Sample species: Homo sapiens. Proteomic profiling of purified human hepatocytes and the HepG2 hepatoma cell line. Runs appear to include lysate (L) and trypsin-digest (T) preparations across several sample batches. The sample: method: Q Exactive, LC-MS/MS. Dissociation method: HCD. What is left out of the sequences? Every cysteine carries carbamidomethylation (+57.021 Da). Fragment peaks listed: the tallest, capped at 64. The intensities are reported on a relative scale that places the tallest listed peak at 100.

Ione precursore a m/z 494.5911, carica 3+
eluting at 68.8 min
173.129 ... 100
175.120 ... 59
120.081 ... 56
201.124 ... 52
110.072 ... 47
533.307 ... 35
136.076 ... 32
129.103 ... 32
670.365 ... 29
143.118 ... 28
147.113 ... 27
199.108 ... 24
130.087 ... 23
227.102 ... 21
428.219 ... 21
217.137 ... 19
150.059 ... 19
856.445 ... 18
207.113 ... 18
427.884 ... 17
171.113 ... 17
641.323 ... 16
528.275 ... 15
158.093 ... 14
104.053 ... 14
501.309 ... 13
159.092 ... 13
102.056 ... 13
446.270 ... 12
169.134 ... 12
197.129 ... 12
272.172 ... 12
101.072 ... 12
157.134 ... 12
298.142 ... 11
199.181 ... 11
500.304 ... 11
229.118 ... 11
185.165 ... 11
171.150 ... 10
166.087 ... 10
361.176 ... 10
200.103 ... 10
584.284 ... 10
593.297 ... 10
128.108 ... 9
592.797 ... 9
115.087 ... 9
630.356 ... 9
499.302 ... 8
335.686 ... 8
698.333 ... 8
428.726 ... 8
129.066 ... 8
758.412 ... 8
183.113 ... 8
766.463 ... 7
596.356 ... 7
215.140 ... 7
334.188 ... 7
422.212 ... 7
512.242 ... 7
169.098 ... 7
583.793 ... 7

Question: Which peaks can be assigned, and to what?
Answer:
* 173.129 = a2+
* 175.120 = y1+
* 201.124 = b2+
* 110.072 = imm H
* 533.307 = y5+
* 670.365 = y6+
* 199.108 = int. PE-CO
* 227.102 = int. PE
* 428.219 = y11+++ M+1
* 856.445 = y7+
* 427.884 = y11+++
* 641.323 = y11++
* 528.275 = y9++
* 158.093 = y1-NH3+
* 159.092 = imm W
* 102.056 = imm E
* 446.270 = y4+
* 101.072 = imm Q
* 298.142 = int. PEA
* 200.103 = int. AQ
* 584.284 = y10-NH3++
* 593.297 = y10++ M+1
* 592.797 = y10++
* 335.686 = y6++
* 428.726 = y7++
* 183.113 = b2-H2O+
* 583.793 = y10-H2O++

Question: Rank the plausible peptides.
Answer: SIPEAQWHSSLAR 0.99